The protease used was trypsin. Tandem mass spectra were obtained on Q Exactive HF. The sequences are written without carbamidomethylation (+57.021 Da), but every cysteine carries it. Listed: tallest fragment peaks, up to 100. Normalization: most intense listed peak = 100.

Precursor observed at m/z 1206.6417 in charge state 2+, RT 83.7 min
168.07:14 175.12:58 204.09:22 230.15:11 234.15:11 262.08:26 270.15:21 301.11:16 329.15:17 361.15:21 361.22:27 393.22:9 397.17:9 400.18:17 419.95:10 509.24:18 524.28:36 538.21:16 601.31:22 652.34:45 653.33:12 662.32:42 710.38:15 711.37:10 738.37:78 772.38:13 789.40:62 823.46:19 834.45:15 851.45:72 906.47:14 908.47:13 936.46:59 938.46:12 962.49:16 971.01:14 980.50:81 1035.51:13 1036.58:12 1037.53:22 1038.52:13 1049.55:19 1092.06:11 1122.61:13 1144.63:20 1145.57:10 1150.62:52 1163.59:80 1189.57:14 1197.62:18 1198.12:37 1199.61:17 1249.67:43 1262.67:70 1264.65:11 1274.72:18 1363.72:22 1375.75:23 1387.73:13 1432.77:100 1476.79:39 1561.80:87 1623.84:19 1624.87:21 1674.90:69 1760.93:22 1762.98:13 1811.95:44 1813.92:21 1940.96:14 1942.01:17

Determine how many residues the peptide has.
The peptide is 20 residues long.

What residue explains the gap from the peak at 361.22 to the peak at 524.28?
Gap: 163.06 | Match: tyrosine (Y) | Residue mass: 163.06

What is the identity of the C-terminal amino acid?
R (arginine).

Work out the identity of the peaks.
175.12 [y1+], 361.22 [y3+], 524.28 [y4+], 652.34 [y5+], 789.40 [y6+], 936.46 [y7+], 1049.55 [y8+], 1163.59 [y9+], 1262.67 [y10+], 1375.75 [y11+], 1432.77 [y12+], 1561.80 [y13+], 1674.90 [y14+], 1811.95 [y15+], 906.47 [y15++], 971.01 [y16++], 1035.51 [y17++], 1092.06 [y18++], 230.15 [b2+], 601.31 [b5+], 738.37 [b6+], 851.45 [b7+], 980.50 [b8+], 1037.53 [b9+], 1150.62 [b10+], 1249.67 [b11+], 1363.72 [b12+], 1476.79 [b13+], 1623.84 [b14+], 1760.93 [b15+], 772.38 [y6-NH3+], 1145.57 [y9-H2O+], 962.49 [b8-H2O+], 710.38 [a6+], 823.46 [a7+], 1122.61 [a10+], 1197.62 [prec-H2O++], 1198.12 [prec-NH3++], 509.24 [internal LEEH]

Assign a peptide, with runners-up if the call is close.
TKLEEHLEGIVNIFHQYSVR [99%]

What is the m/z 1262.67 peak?
Ion: y10+. m/z: 1262.67. Corresponds to the last 10 residues (VNIFHQYSVR), charge 1+.

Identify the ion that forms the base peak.
m/z 1432.77: y12+, the last 12 residues (GIVNIFHQYSVR), charge 1+.

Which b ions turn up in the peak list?
b2, b5, b6, b7, b8, b9, b10, b11, b12, b13, b14 and b15.

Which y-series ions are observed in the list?
y1, y3, y4, y5, y6, y7, y8, y9, y10, y11, y12, y13, y14, y15, y16, y17 and y18.